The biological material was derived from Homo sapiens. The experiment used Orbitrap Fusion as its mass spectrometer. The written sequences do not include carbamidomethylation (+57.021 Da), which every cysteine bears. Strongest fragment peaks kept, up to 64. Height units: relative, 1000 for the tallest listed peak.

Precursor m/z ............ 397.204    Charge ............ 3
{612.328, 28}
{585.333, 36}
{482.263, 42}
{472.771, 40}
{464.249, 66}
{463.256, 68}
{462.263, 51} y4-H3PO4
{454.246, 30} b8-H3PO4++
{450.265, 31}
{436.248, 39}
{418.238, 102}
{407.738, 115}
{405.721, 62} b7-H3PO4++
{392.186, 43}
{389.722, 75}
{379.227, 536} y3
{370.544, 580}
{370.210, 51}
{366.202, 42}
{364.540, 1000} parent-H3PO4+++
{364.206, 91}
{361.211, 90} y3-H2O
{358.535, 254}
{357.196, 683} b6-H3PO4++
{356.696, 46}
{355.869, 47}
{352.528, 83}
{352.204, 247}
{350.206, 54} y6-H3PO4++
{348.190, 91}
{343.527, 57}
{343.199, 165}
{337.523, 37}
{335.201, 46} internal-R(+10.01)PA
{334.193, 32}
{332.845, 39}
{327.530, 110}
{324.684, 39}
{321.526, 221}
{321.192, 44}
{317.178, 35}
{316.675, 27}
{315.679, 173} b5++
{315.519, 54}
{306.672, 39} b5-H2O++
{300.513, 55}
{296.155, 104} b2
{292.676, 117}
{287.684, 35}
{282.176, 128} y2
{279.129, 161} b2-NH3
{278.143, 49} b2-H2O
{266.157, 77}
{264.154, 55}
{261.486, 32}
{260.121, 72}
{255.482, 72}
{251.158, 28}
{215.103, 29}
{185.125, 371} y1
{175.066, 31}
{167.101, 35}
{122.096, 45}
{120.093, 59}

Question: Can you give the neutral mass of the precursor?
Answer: The neutral mass is 1188.590 Da, from (m/z − 1.00728) × 3.

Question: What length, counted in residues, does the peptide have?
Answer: Residues: 9.

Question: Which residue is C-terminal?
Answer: R = arginine.

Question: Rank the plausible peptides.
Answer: ER(+10.01)PAR(+10.01)T(+79.97)PPR(+10.01), probability 99%

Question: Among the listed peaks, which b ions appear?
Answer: b2 and b5.

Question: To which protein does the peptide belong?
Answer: Zinc finger CCCH domain-containing protein 18 (ZC3H18, Q86VM9), residues 672 to 680.

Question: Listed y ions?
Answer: y1, y2 and y3.

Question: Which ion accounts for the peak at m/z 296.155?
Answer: Peak m/z 296.155 -> b2: the first 2 residues (ER), charge 1+.